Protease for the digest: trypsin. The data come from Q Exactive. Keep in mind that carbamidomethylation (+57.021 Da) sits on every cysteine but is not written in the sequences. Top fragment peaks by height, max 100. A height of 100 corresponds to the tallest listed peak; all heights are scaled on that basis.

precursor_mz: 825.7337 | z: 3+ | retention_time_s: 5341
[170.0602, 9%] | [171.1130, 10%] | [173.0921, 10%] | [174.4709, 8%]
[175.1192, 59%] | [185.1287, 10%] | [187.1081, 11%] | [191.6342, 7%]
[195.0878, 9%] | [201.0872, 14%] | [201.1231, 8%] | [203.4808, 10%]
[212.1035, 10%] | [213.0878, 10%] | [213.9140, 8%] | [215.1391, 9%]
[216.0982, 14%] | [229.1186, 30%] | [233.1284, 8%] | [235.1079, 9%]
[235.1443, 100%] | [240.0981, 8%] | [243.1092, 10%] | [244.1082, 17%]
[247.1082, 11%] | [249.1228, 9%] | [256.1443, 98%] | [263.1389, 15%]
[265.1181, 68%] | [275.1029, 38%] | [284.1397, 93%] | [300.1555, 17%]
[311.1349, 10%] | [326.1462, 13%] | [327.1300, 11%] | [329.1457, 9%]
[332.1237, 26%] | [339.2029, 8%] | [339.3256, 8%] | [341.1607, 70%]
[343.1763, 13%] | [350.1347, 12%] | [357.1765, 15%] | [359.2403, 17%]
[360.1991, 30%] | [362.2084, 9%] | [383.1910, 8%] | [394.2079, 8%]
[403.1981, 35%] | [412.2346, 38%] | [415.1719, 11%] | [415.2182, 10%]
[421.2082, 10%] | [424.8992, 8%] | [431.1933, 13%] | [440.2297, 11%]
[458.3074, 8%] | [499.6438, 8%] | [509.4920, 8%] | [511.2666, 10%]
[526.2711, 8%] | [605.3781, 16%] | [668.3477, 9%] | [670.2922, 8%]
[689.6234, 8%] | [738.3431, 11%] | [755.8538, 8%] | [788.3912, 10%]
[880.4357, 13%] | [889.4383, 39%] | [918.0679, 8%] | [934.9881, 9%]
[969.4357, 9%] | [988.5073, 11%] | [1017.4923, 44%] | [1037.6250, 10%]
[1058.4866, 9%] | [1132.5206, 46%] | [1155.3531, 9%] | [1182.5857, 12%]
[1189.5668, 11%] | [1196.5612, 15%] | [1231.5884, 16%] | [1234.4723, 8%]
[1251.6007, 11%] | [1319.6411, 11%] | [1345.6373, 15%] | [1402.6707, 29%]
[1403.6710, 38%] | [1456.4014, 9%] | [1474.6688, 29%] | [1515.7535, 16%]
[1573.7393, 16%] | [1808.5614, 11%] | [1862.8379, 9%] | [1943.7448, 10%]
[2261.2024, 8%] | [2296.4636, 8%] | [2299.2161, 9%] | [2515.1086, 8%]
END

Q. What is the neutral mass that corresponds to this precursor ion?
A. Using (m/z − 1.00728) × 3, the mass is 2474.179 Da.

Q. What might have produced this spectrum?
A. VYPWGVAEVENVDHCDFVALR, probability 99%

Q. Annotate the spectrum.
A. y(1) = 175.1192; a(2) = 235.1443; b(2) = 263.1389; VAE internal = 300.1555; NVD internal = 329.1457; PWG internal = 341.1607; WGV internal = 343.1763; GVAE internal = 357.1765; y(3) = 359.2403; PWGV internal = 440.2297; y(4) = 458.3074; PWGVA internal = 511.2666; y(5) = 605.3781; y(7) = 880.4357; y(8) = 1017.4923; y(9) = 1132.5206; y(10) = 1231.5884; y(11) = 1345.6373; y(12) = 1474.6688; y(13) = 1573.7393
Probable co-eluting peptide: GGQTIEAMEDFTGGLGEDFDMKK (3+, m/z 826.04): b(3) = 243.1092; y(5) = 668.3477; y(8) = 969.4357; y(11) = 1196.5612